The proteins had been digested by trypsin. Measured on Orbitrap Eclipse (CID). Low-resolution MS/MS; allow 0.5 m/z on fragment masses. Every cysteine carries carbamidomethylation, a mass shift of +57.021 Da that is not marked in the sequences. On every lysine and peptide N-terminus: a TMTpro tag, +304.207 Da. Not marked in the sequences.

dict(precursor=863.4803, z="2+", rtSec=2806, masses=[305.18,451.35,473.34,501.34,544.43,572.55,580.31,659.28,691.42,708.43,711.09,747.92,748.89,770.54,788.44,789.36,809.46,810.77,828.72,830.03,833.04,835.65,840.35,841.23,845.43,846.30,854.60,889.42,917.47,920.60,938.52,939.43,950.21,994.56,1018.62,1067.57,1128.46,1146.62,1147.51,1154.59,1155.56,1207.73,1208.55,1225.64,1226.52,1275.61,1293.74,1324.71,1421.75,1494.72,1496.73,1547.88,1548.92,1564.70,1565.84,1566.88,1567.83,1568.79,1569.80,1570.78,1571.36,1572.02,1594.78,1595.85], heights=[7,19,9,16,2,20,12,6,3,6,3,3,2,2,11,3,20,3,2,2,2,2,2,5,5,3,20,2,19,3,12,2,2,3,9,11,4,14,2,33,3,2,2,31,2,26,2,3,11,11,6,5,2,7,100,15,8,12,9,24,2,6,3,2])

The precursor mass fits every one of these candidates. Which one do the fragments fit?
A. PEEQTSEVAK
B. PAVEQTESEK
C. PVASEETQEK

It's C: PVASEETQEK. Tally of matched b and y ions: 6 for A, 8 for B and 17 for C.

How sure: 99%
Peak assignments:
| m/z | ion |
|---|---|
| 451.35 | y1 |
| 473.34 | a2 |
| 501.34 | b2 |
| 544.43 | a3 |
| 572.55 | b3 |
| 580.31 | y2 |
| 659.28 | b4 |
| 691.42 | y3-NH3 |
| 708.43 | y3 |
| 770.54 | b5-H2O |
| 788.44 | b5 |
| 789.36 | b5 isotope |
| 809.46 | y4 |
| 854.60 | p-H2O 2+ |
| 917.47 | b6 |
| 920.60 | y5-H2O |
| 938.52 | y5 |
| 939.43 | y5 isotope |
| 1018.62 | b7 |
| 1067.57 | y6 |
| 1128.46 | b8-H2O |
| 1146.62 | b8 |
| 1147.51 | b8 isotope |
| 1154.59 | y7 |
| 1155.56 | y7 isotope |
| 1225.64 | y8 |
| 1226.52 | y8 isotope |
| 1275.61 | b9 |
| 1324.71 | y9 |